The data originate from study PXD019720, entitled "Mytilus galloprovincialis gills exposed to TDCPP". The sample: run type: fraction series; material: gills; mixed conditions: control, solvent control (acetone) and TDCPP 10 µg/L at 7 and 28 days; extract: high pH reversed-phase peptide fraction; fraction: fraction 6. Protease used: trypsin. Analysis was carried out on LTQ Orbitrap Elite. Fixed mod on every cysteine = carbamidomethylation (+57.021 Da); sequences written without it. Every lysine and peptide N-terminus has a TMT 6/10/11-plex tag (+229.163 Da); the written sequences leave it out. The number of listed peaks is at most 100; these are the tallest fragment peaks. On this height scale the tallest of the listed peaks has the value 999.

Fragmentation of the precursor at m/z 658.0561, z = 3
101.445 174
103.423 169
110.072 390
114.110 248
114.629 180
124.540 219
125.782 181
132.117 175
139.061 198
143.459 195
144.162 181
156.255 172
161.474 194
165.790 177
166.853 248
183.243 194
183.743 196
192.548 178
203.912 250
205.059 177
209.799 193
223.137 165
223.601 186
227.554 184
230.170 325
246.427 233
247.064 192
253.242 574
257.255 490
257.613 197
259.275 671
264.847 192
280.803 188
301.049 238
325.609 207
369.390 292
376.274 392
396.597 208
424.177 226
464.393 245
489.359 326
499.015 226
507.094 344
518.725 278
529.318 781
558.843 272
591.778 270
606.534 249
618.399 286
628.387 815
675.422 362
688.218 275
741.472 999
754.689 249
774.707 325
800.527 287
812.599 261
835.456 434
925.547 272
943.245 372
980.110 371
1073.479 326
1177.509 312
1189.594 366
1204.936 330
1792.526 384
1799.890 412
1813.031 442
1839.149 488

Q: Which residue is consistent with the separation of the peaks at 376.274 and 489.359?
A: The gap comes to 113.085. The residue that fits is leucine or isoleucine (L/I), residue mass 113.084.

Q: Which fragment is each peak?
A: b5 741.472, b4 628.387, b3 529.318, y5 835.456, y1 376.274, y4 675.422, y2 489.359, tag ion 230.170, y3 618.399, b7 925.547

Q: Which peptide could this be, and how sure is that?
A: ALDVLPSLVCGELK [high, 99%]

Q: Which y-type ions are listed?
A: y1, y2, y3, y4 and y5.